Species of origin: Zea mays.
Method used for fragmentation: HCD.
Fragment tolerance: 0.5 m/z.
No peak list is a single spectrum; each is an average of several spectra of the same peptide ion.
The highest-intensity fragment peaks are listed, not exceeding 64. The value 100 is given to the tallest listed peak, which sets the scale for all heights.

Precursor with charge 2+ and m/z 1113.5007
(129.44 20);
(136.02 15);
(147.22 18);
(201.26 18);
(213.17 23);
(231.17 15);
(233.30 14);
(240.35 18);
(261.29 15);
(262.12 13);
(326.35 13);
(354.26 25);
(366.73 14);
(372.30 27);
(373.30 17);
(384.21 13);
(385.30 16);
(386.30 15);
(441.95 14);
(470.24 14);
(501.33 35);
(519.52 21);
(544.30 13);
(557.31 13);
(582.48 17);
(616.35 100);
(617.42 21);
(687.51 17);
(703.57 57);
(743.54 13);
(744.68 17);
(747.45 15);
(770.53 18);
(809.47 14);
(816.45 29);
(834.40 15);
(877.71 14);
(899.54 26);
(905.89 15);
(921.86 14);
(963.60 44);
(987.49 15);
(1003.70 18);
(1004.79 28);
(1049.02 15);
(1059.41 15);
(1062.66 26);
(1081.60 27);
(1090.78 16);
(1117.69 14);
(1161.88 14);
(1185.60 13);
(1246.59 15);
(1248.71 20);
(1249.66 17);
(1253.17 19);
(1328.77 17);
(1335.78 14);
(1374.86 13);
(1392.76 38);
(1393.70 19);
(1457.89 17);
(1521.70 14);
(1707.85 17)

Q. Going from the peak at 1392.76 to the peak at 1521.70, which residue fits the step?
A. The gap equals 128.94 and corresponds to glutamate (E), which has a residue mass of 129.04.

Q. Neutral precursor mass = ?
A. 2224.987 Da, obtained as 2 × (m/z − 1.00728).

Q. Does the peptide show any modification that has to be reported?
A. Yes, record oxidation on M4 and oxidation on M12.

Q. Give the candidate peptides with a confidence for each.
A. EELM(+15.99)WEGSSVVM(+15.99)LSPDEQK
Estimated confidence: 95%

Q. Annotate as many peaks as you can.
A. y1 (147.22) | y5 (616.35) | y6 (703.57) | y8 (963.60) | y9 (1062.66) | y11 (1248.71) | y12 (1335.78) | y13 (1392.76) | y14 (1521.70) | y18(2+) (1049.02) | b3 (372.30) | b6 (834.40) | b3-H2O (354.26) | b4-H2O (501.33) | a2 (231.17) | y4 or b4 (519.52) | b6-H2O or y7 (816.45) | b15 or y15 (1707.85) | y5 iso1 (617.42) | y11 iso1 (1249.66) | y13 iso1 (1393.70)

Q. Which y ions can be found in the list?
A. y1, y5, y6, y8, y9, y11, y12, y13, y14 and y18.